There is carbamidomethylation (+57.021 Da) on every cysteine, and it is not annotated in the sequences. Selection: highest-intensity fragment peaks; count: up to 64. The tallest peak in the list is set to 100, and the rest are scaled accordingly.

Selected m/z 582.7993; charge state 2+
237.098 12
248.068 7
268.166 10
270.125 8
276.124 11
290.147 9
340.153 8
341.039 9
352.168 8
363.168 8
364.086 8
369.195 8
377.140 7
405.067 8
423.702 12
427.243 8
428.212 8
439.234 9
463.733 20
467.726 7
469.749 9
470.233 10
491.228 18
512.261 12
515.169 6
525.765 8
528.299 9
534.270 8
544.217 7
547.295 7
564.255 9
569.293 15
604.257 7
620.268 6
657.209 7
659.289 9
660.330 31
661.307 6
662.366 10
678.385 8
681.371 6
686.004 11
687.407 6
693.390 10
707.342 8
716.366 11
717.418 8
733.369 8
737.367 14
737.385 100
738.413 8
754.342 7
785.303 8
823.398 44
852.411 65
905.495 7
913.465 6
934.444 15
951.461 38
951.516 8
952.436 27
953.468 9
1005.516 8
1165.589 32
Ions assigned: 569.293 = y4, 737.385 = y6 +PA, 369.195 = y6 2+, 852.411 = y7 +D, 428.212 = b5, 733.369 = b8 +PAH
Top hit: AAGLDPAHAWR (very likely, 90%)
Modified residues: none
Elemental formula: C52H77N17O14
Mass error: +0.4 ppm
Intensity explained: 24%
Backbone bonds with an ion: 4 of 10
Protein: Histidine protein kinase DivJ (divJ, Q03228)
Residues: 29-39
Protein's organism: Caulobacter vibrioides
Precursor neutral mass: 1163.584 Da

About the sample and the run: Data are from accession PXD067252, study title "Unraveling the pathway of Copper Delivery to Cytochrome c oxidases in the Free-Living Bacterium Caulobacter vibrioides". Sample from Caulobacter vibrioides NA1000. Sample conditions: strain: NA1000; material: whole cells. Peptides were generated by digestion with trypsin. The measurements were made on timsTOF Pro.